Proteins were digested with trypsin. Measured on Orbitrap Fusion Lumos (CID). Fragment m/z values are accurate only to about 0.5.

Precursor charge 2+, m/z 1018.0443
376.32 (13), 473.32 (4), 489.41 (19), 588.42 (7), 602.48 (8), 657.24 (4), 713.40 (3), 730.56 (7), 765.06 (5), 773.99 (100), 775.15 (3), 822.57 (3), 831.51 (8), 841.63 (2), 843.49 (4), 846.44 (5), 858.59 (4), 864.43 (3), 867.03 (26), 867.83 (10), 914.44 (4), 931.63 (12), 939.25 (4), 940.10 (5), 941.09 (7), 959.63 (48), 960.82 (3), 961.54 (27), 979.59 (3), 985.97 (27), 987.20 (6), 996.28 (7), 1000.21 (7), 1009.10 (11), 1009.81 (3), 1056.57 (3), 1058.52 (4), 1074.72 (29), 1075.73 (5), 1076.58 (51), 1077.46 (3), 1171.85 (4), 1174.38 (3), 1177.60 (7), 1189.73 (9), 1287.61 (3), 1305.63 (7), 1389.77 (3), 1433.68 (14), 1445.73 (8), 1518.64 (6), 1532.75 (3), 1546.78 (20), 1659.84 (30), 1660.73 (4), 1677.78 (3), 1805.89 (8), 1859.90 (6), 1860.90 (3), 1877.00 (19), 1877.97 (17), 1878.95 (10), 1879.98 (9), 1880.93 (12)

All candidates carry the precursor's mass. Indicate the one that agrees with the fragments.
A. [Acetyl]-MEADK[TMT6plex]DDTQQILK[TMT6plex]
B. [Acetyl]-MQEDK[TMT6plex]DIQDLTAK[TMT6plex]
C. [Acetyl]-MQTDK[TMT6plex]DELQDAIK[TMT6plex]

Option A. Per candidate, the matched b and y ions number 20 for A, 4 for B and 7 for C.

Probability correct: 0.99
Identified fragments: y1 = 376.32; y2 = 489.41; y3 = 602.48; y4 = 730.56; y9++ or b11++ = 773.99; y10++ = 831.51; y5-NH3 = 841.63; b5 = 846.44; y5 = 858.59; y11++ = 867.03; y12++ = 931.63; y6 = 959.63; y6 13C = 960.82; b6 = 961.54; precursor-H2O++ = 1009.10; b7-H2O = 1058.52; y7 = 1074.72; y7 13C = 1075.73; b7 = 1076.58; b7 13C = 1077.46; b8 = 1177.60; y8 = 1189.73; b9-H2O = 1287.61; b9 = 1305.63; b10 = 1433.68; b11 = 1546.78; b12 = 1659.84; b12 13C = 1660.73